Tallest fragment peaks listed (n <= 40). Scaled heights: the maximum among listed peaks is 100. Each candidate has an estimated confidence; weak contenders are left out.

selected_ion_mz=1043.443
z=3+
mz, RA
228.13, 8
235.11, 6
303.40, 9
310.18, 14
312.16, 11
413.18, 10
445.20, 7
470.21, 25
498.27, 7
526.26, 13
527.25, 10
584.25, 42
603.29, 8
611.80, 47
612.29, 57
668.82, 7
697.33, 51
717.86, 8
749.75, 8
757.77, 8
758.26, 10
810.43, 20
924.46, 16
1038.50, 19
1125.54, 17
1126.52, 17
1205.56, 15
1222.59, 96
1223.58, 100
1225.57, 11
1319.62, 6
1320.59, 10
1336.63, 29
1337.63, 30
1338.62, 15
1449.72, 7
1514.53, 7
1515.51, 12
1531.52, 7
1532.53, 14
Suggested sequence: unidentified
Measured neutral mass: 3127.307 Da

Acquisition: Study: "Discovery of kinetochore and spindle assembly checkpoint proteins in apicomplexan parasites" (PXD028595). Biological source: Plasmodium berghei anka. Recorded for this sample: strain: ANKA; extract: immunoprecipitation (on-bead digest). Acquired on Q Exactive HF.